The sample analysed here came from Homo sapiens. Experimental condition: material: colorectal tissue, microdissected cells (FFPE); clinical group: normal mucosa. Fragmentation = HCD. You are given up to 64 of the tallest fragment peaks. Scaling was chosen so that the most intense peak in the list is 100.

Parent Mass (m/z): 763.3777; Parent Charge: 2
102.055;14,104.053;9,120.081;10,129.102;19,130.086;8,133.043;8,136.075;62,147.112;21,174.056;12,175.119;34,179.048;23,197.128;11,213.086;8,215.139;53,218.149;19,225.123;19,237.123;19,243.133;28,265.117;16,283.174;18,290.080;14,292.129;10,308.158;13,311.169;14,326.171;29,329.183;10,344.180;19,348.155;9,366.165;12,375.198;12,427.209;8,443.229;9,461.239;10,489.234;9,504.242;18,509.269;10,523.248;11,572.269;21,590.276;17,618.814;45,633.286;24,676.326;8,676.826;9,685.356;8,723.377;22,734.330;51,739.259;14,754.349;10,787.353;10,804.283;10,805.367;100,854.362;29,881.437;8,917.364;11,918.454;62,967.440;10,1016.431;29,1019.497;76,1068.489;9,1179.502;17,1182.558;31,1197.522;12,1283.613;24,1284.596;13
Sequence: ELTYTLATEEAER
Confidence: 90%
PTMs: none
Chemical formula: C65H104N16O26
Precursor mass error: +6.6 ppm
Intensity explained: 57%
Residues whose order the peaks leave open: E1-L2, A11-E12
Ion assignments:
102.055;14 <a1>,104.053;9 <unassigned>,120.081;10 <unassigned>,129.102;19 <unassigned>,130.086;8 <unassigned>,133.043;8 <unassigned>,136.075;62 <Y immonium>,147.112;21 <unassigned>,174.056;12 <unassigned>,175.119;34 <y1>,179.048;23 <unassigned>,197.128;11 <unassigned>,213.086;8 <unassigned>,215.139;53 <a2>,218.149;19 <unassigned>,225.123;19 <b2-H2O>,237.123;19 <int TY-CO>,243.133;28 <b2>,265.117;16 <int TY>,283.174;18 <unassigned>,290.080;14 <unassigned>,292.129;10 <unassigned>,308.158;13 <unassigned>,311.169;14 <unassigned>,326.171;29 <b3-H2O>,329.183;10 <unassigned>,344.180;19 <b3>,348.155;9 <int TYT-H2O>,366.165;12 <int TYT>,375.198;12 <y3>,427.209;8 <unassigned>,443.229;9 <unassigned>,461.239;10 <unassigned>,489.234;9 <b4-H2O>,504.242;18 <y4>,509.269;10 <unassigned>,523.248;11 <unassigned>,572.269;21 <unassigned>,590.276;17 <b5-H2O>,618.814;45 <unassigned>,633.286;24 <y5>,676.326;8 <unassigned>,676.826;9 <unassigned>,685.356;8 <unassigned>,723.377;22 <unassigned>,734.330;51 <y6>,739.259;14 <unassigned>,754.349;10 <unassigned>,787.353;10 <y7-H2O>,804.283;10 <unassigned>,805.367;100 <y7>,854.362;29 <unassigned>,881.437;8 <unassigned>,917.364;11 <unassigned>,918.454;62 <y8>,967.440;10 <unassigned>,1016.431;29 <unassigned>,1019.497;76 <y9>,1068.489;9 <unassigned>,1179.502;17 <unassigned>,1182.558;31 <y10>,1197.522;12 <unassigned>,1283.613;24 <y11>,1284.596;13 <unassigned>